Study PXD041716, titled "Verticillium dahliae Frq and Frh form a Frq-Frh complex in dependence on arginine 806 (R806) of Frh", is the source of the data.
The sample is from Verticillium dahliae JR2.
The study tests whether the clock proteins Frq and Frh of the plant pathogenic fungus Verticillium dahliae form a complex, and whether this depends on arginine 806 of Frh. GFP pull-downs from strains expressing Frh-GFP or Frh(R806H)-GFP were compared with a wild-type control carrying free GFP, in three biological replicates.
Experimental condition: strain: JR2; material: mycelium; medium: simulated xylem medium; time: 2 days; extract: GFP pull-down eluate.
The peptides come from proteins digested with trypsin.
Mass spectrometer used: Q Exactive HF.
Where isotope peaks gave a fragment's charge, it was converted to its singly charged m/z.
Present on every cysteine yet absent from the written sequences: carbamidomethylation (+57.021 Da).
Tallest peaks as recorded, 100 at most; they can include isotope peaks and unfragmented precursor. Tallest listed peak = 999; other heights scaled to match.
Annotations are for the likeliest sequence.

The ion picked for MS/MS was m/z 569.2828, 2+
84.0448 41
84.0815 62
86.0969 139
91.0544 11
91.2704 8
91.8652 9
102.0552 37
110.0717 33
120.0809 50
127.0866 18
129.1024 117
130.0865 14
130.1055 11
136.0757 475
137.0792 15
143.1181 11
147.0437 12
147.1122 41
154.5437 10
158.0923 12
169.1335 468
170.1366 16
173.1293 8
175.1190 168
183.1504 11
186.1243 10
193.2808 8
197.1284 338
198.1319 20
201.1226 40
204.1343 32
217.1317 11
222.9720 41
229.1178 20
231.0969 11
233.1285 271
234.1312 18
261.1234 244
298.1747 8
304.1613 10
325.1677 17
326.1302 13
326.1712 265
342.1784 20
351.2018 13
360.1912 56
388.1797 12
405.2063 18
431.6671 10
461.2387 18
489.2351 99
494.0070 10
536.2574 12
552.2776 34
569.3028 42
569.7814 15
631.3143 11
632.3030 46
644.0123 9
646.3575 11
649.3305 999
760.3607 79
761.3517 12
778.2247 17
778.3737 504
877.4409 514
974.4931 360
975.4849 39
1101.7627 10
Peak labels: 649.3305 is y5 | 175.1190 is y1 | 86.0969 is Imm-L/I | 489.2351 is b5 | 632.3030 is y5-NH3 | 84.0448 is Imm-E-H2O | 201.1226 is b2 | 102.0552 is Imm-E | 405.2063 is y3 | 325.1677 is y5++ | 536.2574 is y4 | 158.0923 is y1-NH3 | 388.1797 is y3-NH3 | 631.3143 is y5-H2O | 304.1613 is y2 | 173.1293 is a2
Candidate sequences:
1. TVSSNLMTER 75%
2. other 25%
Precursor neutral mass: 1136.551 Da